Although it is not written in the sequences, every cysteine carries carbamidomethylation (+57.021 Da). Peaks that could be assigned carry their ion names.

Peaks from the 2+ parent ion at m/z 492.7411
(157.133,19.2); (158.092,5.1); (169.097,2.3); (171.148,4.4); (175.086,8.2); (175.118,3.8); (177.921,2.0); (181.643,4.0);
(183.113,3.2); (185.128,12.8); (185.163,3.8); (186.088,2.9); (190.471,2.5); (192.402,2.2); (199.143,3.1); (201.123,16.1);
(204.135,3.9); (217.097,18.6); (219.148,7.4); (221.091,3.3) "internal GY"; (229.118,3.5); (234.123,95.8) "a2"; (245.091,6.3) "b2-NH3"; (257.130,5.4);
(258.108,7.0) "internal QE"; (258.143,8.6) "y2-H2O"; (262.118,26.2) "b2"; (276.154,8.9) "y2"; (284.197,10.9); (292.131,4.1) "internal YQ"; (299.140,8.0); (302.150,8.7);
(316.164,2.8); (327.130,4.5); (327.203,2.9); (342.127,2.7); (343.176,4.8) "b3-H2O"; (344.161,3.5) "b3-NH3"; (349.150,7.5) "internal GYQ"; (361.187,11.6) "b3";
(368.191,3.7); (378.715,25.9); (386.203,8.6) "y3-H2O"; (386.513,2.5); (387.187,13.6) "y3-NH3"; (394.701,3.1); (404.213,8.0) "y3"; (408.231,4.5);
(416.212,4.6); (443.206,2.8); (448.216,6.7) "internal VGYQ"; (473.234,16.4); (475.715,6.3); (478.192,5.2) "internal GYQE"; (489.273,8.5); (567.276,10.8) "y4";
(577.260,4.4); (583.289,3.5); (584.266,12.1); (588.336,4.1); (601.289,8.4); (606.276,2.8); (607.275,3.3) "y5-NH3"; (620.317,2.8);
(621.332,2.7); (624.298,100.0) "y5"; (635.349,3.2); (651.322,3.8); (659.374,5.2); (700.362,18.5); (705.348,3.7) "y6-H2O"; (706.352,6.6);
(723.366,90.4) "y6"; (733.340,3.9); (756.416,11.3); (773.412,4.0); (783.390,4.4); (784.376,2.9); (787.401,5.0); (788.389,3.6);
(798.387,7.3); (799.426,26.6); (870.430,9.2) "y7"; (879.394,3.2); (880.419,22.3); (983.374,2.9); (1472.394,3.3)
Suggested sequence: NFVGYQEK (0.99)
Modifications: none; Formula: C45H65N11O14; Precursor error: -3.7 ppm; From protein: Transcriptional regulatory protein SIN3 (SIN3, P22579); Protein's organism: Saccharomyces cerevisiae; Neutral mass: 983.468 Da; Order not fixed by the main ion series: E7-K8

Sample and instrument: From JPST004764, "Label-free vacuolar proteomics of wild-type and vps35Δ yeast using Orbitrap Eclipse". The sample analysed here came from Saccharomyces cerevisiae. Recorded for this sample: strain: BY4741; material: isolated vacuoles; genotype: vps35 deletion; time: stationary phase. Peptides were produced with trypsin as the protease. Fragmentation was carried out by HCD, with Orbitrap Eclipse as the instrument.